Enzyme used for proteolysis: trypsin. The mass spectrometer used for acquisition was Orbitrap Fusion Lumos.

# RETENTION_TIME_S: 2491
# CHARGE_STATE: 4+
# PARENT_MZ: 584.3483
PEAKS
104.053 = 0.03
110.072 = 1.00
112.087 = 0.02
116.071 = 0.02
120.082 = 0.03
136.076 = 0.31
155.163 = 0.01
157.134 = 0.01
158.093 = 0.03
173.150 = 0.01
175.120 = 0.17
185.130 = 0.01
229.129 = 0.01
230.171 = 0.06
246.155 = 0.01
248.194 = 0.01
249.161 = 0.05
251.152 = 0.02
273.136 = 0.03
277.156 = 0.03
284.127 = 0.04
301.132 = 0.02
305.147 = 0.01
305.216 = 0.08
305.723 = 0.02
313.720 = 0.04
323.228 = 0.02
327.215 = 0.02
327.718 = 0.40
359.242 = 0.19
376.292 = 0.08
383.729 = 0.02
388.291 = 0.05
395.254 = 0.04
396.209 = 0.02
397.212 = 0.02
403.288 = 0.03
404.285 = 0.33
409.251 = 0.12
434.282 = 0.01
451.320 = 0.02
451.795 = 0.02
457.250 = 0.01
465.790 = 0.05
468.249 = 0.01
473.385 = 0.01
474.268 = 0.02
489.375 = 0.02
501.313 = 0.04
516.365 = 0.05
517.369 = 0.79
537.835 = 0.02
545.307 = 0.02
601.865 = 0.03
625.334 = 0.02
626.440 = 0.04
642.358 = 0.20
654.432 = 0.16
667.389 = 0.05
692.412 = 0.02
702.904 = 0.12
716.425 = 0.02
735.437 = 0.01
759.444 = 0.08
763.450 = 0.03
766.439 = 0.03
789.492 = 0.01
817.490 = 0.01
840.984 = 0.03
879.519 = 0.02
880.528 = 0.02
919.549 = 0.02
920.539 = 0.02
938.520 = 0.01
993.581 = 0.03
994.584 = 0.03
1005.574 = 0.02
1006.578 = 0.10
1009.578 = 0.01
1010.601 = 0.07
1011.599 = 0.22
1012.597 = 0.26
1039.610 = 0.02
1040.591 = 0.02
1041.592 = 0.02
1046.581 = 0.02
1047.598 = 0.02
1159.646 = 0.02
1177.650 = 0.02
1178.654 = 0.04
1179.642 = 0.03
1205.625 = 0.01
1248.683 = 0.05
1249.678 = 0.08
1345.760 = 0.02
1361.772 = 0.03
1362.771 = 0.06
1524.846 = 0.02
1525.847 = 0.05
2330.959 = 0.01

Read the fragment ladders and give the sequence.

Precursor (4+) at m/z 584.3483: neutral mass 2333.364 Da.

y ladder, read from the C-terminal end, beginning with water plus a proton (19.018):
y1 175.120: +156.102 = R
y2 246.155: +71.035 = A
y3 359.242: +113.087 = L/I
y4 474.268: +115.026 = D
y5 545.307: +71.039 = A
y6 642.358: +97.051 = P
Gap from the last y ion to MH+: 1692.01 = residues left unassigned

Start at 1.007 (a proton) and follow the b series from the N-terminus:
b1 404.285: +403.278 = V with the terminal +304.21
b2 517.369: +113.084 = L/I
b3 654.432: +137.063 = H
b4 817.490: +163.058 = Y

Between the cleavages of b 817.490 and y 642.358, by the precursor mass: 875.53 = residues left unassigned

Combined: [+304.2071]-VLHY(875.53 Da)PADLAR. These steps give only the mass of each gap. L stands for leucine or isoleucine, which have the same mass.

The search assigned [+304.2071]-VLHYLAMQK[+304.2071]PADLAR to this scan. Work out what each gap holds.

- LAMQK[+304.2071]: calculated 875.522, observed 875.53
The whole peptide comes to 2333.354 Da, against 2333.364 measured.

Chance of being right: 99%
Marked peaks: 175.120 is y1; 246.155 is y2; 359.242 is y3; 474.268 is y4; 545.307 is y5; 642.358 is y6; 537.835 is y7^2; 601.865 is y8^2; 667.389 is y9^2; 702.904 is y10^2; 759.444 is y11^2; 840.984 is y12^2; 404.285 is b1; 517.369 is b2; 654.432 is b3; 327.718 is b3^2; 817.490 is b4; 409.251 is b4^2; 465.790 is b5^2; 501.313 is b6^2; 158.093 is y1-NH3; 229.129 is y2-NH3; 625.334 is y6-NH3; 376.292 is a1; 489.375 is a2; 626.440 is a3; 789.492 is a4; 157.134 is internal LA-CO; 185.130 is internal LA; 249.161 is internal YL-CO; 251.152 is internal LH; 273.136 is internal HY-CO; 277.156 is internal YL; 284.127 is internal PAD; 301.132 is internal HY; 397.212 is internal PADL; 468.249 is internal PADLA; 692.412 is internal MQK[+304.2071]; 716.425 is internal K[+304.2071]PAD; 763.450 is internal AMQK[+304.2071]; 104.053 is Imm-M; 110.072 is Imm-H; 112.087 is Imm-R-NH3; 136.076 is Imm-Y; 305.216 is intact tag